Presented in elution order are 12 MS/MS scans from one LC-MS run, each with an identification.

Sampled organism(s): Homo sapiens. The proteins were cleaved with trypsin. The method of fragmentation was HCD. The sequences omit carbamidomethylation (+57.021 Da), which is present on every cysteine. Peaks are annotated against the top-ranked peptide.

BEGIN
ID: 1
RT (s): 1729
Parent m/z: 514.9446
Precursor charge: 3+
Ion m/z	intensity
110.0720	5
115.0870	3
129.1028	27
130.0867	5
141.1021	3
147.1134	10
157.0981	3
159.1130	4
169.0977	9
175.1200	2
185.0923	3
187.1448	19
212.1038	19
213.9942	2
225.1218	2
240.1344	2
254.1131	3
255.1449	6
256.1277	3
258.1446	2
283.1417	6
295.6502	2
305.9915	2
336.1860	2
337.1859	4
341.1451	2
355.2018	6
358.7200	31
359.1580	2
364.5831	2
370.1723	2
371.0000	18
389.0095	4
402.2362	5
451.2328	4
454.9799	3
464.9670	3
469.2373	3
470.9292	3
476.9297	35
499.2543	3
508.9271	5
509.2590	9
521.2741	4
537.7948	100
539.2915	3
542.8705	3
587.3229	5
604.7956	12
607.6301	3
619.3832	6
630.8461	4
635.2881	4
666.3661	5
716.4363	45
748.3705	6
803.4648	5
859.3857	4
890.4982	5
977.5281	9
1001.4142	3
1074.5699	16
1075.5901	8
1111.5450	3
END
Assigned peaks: 537.7948 -> y11 2+; 716.4363 -> y7; 476.9297 -> y15 3+; 358.7200 -> y7 2+; 129.1028 -> y1-H2O; 212.1038 -> b3; 147.1134 -> y1; 977.5281 -> y10; 169.0977 -> int. PA; 355.2018 -> int. PASV; 283.1417 -> b4; 619.3832 -> y6; 255.1449 -> a4; 402.2362 -> y8 2+; 890.4982 -> y9; 587.3229 -> y12 2+; 803.4648 -> y8; 130.0867 -> y1-NH3; 666.3661 -> y14 2+; 630.8461 -> y13 2+; 451.2328 -> b6-H2O; 469.2373 -> b6; 185.0923 -> int. PS; 141.1021 -> int. PA-CO; 157.0981 -> int. PS-CO; 256.1277 -> int. PAS; 359.1580 -> int. PSSS; 370.1723 -> b5; 240.1344 -> int. ASV-H2O; 258.1446 -> int. ASV
Sequence: GGPASVPSSSPGTSVKK (high)
Observed mass: 1541.812 Da

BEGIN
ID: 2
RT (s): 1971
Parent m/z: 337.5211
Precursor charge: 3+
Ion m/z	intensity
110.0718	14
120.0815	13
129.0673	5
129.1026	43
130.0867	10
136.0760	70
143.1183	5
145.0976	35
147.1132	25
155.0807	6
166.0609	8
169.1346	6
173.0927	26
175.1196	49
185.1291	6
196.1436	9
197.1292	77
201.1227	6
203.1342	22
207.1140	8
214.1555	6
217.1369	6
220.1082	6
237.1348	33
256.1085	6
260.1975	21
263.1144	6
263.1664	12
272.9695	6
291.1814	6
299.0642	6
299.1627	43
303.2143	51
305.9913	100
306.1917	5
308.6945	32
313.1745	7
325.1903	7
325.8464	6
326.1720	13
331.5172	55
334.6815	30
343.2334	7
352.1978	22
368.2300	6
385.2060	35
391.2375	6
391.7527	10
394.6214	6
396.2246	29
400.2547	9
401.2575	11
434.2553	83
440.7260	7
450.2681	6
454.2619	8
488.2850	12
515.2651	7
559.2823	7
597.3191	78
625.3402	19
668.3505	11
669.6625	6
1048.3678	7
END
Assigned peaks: 434.2553 -> y3; 597.3191 -> y4; 136.0760 -> immonium Y; 331.5172 -> p-H2O 3+; 303.2143 -> y2; 175.1196 -> y1; 299.1627 -> y4 2+; 145.0976 -> int. TA-CO; 385.2060 -> y6 2+; 334.6815 -> y5 2+; 396.2246 -> b4-H2O; 173.0927 -> int. TA; 326.1720 -> b3-NH3; 668.3505 -> y5; 325.1903 -> b3-H2O; 214.1555 -> a2; 155.0807 -> int. TA-H2O
Sequence: QLTAYMKR (high)
Observed mass: 1009.541 Da

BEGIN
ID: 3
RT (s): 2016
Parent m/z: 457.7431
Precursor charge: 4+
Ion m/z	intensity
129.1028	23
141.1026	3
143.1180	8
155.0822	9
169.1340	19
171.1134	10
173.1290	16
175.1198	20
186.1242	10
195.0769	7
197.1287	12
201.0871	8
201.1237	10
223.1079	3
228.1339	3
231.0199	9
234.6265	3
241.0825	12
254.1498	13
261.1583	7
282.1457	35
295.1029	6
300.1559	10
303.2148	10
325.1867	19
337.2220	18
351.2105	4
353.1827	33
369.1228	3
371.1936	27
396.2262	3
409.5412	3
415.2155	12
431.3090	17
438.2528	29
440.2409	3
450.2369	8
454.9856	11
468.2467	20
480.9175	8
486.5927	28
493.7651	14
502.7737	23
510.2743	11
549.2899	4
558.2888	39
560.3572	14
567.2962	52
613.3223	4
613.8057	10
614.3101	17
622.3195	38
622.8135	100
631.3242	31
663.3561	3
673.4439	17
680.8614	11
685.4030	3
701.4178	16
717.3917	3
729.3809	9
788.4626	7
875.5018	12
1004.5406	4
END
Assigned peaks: 622.8135 -> y10-NH3 2+; 567.2962 -> y9 2+; 558.2888 -> y9-H2O 2+; 622.3195 -> y10-H2O 2+; 282.1457 -> b3-H2O; 353.1827 -> b4-H2O; 631.3242 -> y10 2+; 438.2528 -> y7 2+; 486.5927 -> y12 3+; 371.1936 -> b4; 502.7737 -> y8 2+; 175.1198 -> y1; 468.2467 -> b5; 169.1340 -> int. PV-CO; 325.1867 -> int. PVQ; 337.2220 -> y5 2+; 673.4439 -> y5; 431.3090 -> y3; 560.3572 -> y4; 493.7651 -> y8-H2O 2+; 875.5018 -> y7; 197.1287 -> int. PV; 510.2743 -> y13 3+; 680.8614 -> y11 2+; 171.1134 -> int. AV; 303.2148 -> y2; 300.1559 -> b3; 729.3809 -> y12 2+; 201.0871 -> b2; 143.1180 -> int. AV-CO; 450.2369 -> b5-H2O; 788.4626 -> y6; 1004.5406 -> y8; 228.1339 -> int. VQ; 396.2262 -> int. APVQ
Sequence: EAVAPVQEESDLEKKR (high)
Observed mass: 1826.943 Da

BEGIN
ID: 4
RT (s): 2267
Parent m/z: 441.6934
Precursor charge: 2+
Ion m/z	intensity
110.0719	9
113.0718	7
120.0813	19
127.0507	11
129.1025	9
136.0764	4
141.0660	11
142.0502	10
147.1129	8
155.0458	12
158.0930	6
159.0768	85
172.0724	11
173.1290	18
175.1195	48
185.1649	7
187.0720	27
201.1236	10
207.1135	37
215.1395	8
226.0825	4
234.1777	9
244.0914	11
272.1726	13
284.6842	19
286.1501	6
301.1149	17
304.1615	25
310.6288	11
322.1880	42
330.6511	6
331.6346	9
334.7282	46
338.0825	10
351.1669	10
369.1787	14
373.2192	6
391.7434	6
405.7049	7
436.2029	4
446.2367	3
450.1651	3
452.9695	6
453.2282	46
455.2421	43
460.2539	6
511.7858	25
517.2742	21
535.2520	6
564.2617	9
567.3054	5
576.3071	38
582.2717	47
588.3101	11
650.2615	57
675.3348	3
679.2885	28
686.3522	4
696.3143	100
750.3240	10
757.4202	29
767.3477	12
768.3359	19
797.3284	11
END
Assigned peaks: 696.3143 -> y5; 159.0768 -> a2; 175.1195 -> y1; 582.2717 -> y4; 453.2282 -> y3; 322.1880 -> y2; 679.2885 -> y5-NH3; 187.0720 -> b2; 120.0813 -> immonium F; 301.1149 -> b3; 767.3477 -> y6; 244.0914 -> int. NE; 750.3240 -> y6-NH3; 564.2617 -> y4-H2O; 158.0930 -> y1-NH3; 226.0825 -> int. NE-H2O; 436.2029 -> y3-NH3
Sequence: N[+0.9840]ANEMFR (high)
Observed mass: 881.372 Da

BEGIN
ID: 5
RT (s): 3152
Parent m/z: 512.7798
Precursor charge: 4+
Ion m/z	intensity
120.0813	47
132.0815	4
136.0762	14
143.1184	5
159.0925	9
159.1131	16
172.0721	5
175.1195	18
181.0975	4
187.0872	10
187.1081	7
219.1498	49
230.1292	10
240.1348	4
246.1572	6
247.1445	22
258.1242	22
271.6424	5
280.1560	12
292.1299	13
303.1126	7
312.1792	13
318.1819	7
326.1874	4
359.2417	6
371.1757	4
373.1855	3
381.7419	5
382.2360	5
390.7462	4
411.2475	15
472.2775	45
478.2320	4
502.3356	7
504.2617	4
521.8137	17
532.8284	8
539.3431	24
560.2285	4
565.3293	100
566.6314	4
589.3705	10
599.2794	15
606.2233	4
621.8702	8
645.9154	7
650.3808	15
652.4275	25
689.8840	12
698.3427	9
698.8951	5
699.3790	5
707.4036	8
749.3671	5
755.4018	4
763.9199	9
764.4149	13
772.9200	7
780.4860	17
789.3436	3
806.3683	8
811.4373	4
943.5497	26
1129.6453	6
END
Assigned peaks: 565.3293 -> y9 2+; 219.1498 -> a2; 120.0813 -> immonium F; 472.2775 -> y7 2+; 943.5497 -> y7; 652.4275 -> y5; 539.3431 -> y4; 247.1445 -> b2; 258.1242 -> int. AW; 175.1195 -> y1; 521.8137 -> y8 2+; 780.4860 -> y6; 159.1131 -> int. SV-CO; 411.2475 -> y3; 650.3808 -> y11 2+; 136.0762 -> immonium Y; 292.1299 -> int. YQ; 764.4149 -> y13-NH3 2+; 312.1792 -> y2; 230.1292 -> int. AW-CO; 159.0925 -> immonium W; 763.9199 -> y13-H2O 2+; 621.8702 -> y10 2+; 806.3683 -> b7; 707.4036 -> y12 2+; 318.1819 -> b3; 303.1126 -> int. MNG; 772.9200 -> y13 2+; 187.1081 -> int. SV; 1129.6453 -> y9; 382.2360 -> y6-NH3 2+; 172.0721 -> int. NG; 698.8951 -> y12-NH3 2+; 478.2320 -> int. SVYQ; 504.2617 -> b4; 390.7462 -> y6 2+; 789.3436 -> b7-NH3
Sequence: FVAWMNGLSVYQIKVHR (high)
Observed mass: 2047.090 Da

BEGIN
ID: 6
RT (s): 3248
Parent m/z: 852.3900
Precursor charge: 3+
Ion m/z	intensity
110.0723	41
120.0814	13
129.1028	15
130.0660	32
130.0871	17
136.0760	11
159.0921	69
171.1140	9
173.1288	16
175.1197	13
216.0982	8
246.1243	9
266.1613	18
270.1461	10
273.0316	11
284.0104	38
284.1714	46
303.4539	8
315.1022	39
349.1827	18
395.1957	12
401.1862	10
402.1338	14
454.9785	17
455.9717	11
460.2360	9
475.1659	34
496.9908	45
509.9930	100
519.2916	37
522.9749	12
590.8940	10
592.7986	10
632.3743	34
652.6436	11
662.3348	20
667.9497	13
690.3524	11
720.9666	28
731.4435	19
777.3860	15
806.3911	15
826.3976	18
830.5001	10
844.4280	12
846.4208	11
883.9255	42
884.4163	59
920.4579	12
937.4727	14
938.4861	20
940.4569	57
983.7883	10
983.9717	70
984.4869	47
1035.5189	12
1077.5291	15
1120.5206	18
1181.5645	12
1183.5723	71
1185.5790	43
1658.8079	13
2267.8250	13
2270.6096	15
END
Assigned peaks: 1183.5723 -> y10; 983.9717 -> y17 2+; 159.0921 -> immonium W; 940.4569 -> y16 2+; 284.1714 -> y2; 883.9255 -> y15 2+; 110.0723 -> immonium H; 826.3976 -> y14 2+; 266.1613 -> y2-H2O; 1120.5206 -> y19 2+; 130.0871 -> y1-NH3; 129.1028 -> y1-H2O
Sequence: [+42.0106]-ICSWSLDMLSHPQDSMELVHK (fairly high)
Observed mass: 2554.148 Da

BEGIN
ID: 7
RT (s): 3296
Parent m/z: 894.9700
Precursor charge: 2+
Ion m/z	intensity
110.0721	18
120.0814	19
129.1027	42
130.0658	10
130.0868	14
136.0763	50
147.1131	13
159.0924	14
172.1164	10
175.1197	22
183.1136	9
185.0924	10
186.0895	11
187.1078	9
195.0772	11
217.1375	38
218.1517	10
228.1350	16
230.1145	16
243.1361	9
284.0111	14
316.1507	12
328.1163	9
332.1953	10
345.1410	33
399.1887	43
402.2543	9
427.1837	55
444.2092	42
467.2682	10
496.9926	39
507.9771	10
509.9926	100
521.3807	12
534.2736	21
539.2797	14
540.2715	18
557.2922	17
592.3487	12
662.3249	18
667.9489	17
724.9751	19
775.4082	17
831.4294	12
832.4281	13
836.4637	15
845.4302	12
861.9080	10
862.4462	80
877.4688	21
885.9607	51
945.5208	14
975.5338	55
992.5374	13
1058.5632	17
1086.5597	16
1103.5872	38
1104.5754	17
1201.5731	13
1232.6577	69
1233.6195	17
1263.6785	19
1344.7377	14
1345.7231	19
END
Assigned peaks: 862.4462 -> y8; 427.1837 -> b4-NH3; 975.5338 -> y9; 885.9607 -> p-NH3 2+; 444.2092 -> b4; 129.1027 -> y1-H2O; 1103.5872 -> y10; 345.1410 -> b3; 534.2736 -> y5; 662.3249 -> y6; 540.2715 -> b5-NH3; 775.4082 -> y7; 557.2922 -> b5; 230.1145 -> b2; 1086.5597 -> y10-NH3; 1344.7377 -> y12; 130.0868 -> y1-NH3; 539.2797 -> b5-H2O; 147.1131 -> y1; 845.4302 -> y8-NH3; 316.1507 -> int. TDV; 218.1517 -> y2; 332.1953 -> y3; 328.1163 -> b3-NH3
Sequence: QTDVLQQLSIQMANAK isolated at M+1 (fairly high)
Observed mass: 1787.925 Da (M+1 peak)

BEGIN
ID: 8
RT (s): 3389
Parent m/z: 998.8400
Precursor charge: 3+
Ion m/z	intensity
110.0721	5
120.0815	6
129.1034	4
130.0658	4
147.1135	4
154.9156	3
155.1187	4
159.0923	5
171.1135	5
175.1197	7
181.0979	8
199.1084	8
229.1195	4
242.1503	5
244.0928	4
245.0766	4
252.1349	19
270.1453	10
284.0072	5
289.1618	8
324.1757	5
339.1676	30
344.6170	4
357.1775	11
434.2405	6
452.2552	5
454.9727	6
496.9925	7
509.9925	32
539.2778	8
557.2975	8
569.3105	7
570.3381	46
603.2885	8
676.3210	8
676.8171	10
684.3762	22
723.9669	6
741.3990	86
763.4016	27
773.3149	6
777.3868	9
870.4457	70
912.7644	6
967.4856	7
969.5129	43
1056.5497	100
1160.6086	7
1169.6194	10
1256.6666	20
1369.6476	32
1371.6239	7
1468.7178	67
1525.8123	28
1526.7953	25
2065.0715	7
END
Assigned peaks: 1056.5497 -> y10; 741.3990 -> y7; 870.4457 -> y8; 570.3381 -> y5; 969.5129 -> y9; 1525.8123 -> y15; 763.4016 -> y15 2+; 684.3762 -> y6; 1256.6666 -> y12; 252.1349 -> int. PTA-H2O; 357.1775 -> int. PTAS; 1169.6194 -> y11; 270.1453 -> int. PTA; 557.2975 -> int. PTASIS; 289.1618 -> y2; 199.1084 -> int. PT; 181.0979 -> int. PT-H2O; 175.1197 -> y1; 159.0923 -> immonium W; 171.1135 -> int. PT-CO; 229.1195 -> int. DL
Sequence: [+42.0106]-LDLWNLNNDTEVPTASISVEGNPALNR (fairly high)
Observed mass: 2993.498 Da

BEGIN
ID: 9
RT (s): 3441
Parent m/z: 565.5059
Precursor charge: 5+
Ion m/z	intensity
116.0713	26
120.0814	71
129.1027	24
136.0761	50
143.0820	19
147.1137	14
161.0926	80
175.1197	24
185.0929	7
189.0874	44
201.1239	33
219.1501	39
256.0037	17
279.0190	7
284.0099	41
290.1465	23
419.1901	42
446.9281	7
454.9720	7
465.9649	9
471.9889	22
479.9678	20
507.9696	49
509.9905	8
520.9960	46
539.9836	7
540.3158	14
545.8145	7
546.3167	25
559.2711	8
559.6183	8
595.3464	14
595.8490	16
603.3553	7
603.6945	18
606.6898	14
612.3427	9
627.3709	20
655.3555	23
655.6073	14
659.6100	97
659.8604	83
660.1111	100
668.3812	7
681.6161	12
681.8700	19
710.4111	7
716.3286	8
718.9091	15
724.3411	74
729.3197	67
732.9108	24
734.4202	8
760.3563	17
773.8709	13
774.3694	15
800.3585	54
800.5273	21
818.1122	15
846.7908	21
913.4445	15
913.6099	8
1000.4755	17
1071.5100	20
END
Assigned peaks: 161.0926 -> a2; 120.0814 -> immonium F; 729.3197 -> y5; 800.3585 -> y6; 136.0761 -> immonium Y; 189.0874 -> b2; 419.1901 -> y3; 175.1197 -> y1; 290.1465 -> y2; 846.7908 -> y21 3+; 1071.5100 -> y9; 1000.4755 -> y8; 913.4445 -> y7
Sequence: TSPSNFKVRFFVLTKASLAYFEDR (fairly high)
Observed mass: 2822.493 Da

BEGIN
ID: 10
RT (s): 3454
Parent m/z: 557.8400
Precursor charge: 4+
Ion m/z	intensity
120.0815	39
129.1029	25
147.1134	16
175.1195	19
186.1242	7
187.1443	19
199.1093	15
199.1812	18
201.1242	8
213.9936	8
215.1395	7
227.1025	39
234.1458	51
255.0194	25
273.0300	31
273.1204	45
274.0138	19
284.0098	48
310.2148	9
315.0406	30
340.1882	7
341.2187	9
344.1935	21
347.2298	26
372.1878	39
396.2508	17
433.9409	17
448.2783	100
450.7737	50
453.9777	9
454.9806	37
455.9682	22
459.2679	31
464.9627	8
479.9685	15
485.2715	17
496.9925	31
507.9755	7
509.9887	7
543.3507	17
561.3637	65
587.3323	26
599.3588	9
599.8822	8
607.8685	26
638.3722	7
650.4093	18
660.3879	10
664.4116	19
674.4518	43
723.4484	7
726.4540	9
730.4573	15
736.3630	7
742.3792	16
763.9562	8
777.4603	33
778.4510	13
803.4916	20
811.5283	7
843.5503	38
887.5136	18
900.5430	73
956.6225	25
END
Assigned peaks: 448.2783 -> y4; 900.5430 -> y8; 561.3637 -> y5; 234.1458 -> y2; 450.7737 -> y8 2+; 273.1204 -> b3; 674.4518 -> y6; 227.1025 -> int. PE; 372.1878 -> b4; 120.0815 -> immonium F; 777.4603 -> b14 2+; 347.2298 -> y3; 607.8685 -> b11 2+; 129.1029 -> y1-H2O; 344.1935 -> a4; 803.4916 -> y7; 664.4116 -> b12 2+; 187.1443 -> int. IT-CO; 543.3507 -> y5-H2O; 485.2715 -> b5; 147.1134 -> y1; 199.1093 -> int. PE-CO; 726.4540 -> b7; 599.3588 -> b11-NH3 2+; 201.1242 -> int. LS; 340.1882 -> int. LPE; 215.1395 -> int. IT
Sequence: TGNVLKLKVNFLPEIITLSK isolated at M+1 (fairly high)
Observed mass: 2227.331 Da (M+1 peak)

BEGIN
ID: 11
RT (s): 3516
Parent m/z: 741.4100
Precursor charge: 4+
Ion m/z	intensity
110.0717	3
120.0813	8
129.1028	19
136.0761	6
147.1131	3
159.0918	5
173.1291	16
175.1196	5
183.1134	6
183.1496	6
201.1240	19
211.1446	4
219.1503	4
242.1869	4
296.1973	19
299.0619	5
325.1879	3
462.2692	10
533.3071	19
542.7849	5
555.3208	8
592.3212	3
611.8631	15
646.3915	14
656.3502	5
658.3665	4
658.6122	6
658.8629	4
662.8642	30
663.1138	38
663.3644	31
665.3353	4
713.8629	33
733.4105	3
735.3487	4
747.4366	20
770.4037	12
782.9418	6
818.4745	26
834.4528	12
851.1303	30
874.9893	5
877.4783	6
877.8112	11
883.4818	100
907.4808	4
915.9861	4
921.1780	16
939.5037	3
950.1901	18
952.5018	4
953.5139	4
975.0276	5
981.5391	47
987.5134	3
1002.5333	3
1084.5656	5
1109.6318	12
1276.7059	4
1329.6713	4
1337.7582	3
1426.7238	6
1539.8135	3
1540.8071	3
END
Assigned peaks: 981.5391 -> y9; 663.1138 -> y23 4+; 663.3644 -> y23 4+ M+1; 818.4745 -> y8; 747.4366 -> y7; 201.1240 -> b2; 533.3071 -> y5; 296.1973 -> b3-H2O; 173.1291 -> a2; 611.8631 -> y11 2+; 646.3915 -> y6; 1109.6318 -> y10; 834.4528 -> b22 3+; 462.2692 -> y4; 555.3208 -> y10 2+; 120.0813 -> immonium F; 183.1134 -> b2-H2O; 136.0761 -> immonium Y; 782.9418 -> y14 2+; 175.1196 -> y1; 1337.7582 -> y12; 733.4105 -> y13 2+
Sequence: LSLPPN[+0.9840]VRIMFEVQDLKYATLATVSR (fairly high)
Observed mass: 2961.611 Da

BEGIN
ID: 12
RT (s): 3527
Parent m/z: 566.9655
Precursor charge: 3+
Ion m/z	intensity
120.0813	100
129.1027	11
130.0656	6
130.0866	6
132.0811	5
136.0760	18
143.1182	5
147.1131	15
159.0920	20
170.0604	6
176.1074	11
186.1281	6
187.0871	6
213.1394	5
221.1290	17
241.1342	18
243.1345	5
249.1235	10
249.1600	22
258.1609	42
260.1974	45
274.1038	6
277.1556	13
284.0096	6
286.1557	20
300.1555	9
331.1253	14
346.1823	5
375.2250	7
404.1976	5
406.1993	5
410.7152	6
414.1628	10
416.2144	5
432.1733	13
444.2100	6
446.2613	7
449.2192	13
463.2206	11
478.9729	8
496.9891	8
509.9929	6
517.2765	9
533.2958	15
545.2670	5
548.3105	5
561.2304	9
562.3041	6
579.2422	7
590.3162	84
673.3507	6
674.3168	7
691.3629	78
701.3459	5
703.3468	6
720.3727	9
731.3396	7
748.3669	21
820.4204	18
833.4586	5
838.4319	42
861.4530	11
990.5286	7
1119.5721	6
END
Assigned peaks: 120.0813 -> immonium F; 590.3162 -> y6; 691.3629 -> y7; 260.1974 -> y2; 258.1609 -> a2; 838.4319 -> y8; 249.1600 -> int. YL-CO; 748.3669 -> b6; 286.1557 -> b2; 159.0920 -> immonium W; 820.4204 -> y8-H2O; 136.0760 -> immonium Y; 221.1290 -> int. FT-CO; 533.2958 -> y5; 147.1131 -> y1; 331.1253 -> int. GSAD; 277.1556 -> int. YL; 449.2192 -> b3; 463.2206 -> int. YLEG; 129.1027 -> y1-H2O; 861.4530 -> b7; 249.1235 -> int. FT; 300.1555 -> int. LEG; 720.3727 -> a6; 375.2250 -> y3; 446.2613 -> y4; 990.5286 -> y10-H2O; 410.7152 -> y8-H2O 2+; 673.3507 -> y7-H2O; 562.3041 -> b4; 1119.5721 -> y11-H2O; 130.0866 -> y1-NH3; 274.1038 -> int. SAD; 346.1823 -> y7 2+; 833.4586 -> a7; 243.1345 -> int. LE; 406.1993 -> int. YLE
Sequence: WVYLEGIFTGSADIK (high)
Observed mass: 1697.875 Da